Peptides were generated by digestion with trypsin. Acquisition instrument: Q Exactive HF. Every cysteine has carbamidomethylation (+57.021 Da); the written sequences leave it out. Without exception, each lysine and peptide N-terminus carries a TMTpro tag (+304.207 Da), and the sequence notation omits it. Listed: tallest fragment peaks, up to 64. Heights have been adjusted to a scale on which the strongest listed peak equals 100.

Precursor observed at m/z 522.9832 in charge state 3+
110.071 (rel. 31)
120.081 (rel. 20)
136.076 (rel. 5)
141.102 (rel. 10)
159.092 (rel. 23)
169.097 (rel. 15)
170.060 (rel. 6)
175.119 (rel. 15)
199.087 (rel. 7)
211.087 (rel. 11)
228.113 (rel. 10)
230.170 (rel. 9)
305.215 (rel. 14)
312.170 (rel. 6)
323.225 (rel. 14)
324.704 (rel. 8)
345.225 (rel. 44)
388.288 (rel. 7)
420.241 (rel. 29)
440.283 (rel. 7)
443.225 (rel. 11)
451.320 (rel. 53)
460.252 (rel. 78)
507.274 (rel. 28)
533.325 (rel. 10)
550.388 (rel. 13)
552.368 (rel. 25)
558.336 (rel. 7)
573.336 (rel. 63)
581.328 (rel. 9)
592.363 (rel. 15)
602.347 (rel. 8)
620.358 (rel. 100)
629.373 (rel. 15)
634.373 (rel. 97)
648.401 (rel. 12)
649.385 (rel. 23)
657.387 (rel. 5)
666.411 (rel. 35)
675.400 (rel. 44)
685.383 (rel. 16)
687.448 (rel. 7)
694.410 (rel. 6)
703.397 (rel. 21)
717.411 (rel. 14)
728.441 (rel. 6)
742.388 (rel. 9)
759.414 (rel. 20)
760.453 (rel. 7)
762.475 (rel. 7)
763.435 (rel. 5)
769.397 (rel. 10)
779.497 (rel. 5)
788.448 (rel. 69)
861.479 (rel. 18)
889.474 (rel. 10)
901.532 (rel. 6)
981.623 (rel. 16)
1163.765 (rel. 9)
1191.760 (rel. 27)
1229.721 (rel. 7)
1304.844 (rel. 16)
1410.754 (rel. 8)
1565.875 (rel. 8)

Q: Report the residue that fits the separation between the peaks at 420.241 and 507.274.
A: That is a gap of 87.033, so it matches serine (S) (residue mass 87.032).

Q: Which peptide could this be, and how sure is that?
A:
#1 DSLPALNTK: 0.99

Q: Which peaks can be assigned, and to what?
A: 305.22: tag ion; 324.70: y(3)-18^2; 420.24: b(1); 451.32: y(1); 507.27: b(2); 552.37: y(2); 592.36: a(3); 602.35: b(3)-18; 620.36: b(3); 648.40: y(3)-18; 649.39: y(3)-17; 666.41: y(3); 717.41: b(4); 760.45: a(5); 762.48: y(4)-17; 779.50: y(4); 788.45: b(5); 901.53: b(6)

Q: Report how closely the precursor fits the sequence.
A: The calculated value is m/z 522.9831, and the resulting error is +0.2 ppm.

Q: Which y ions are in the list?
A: y1, y2, y3 and y4.

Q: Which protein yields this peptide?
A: Diacylglycerol kinase (Dgkd, A0ABK0M875), residues 778 to 786; it is shared, with other genes numbering 1.

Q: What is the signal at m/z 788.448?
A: At m/z 788.448 the ion is b(5), which denotes the first 5 residues (DSLPA), charge 1+.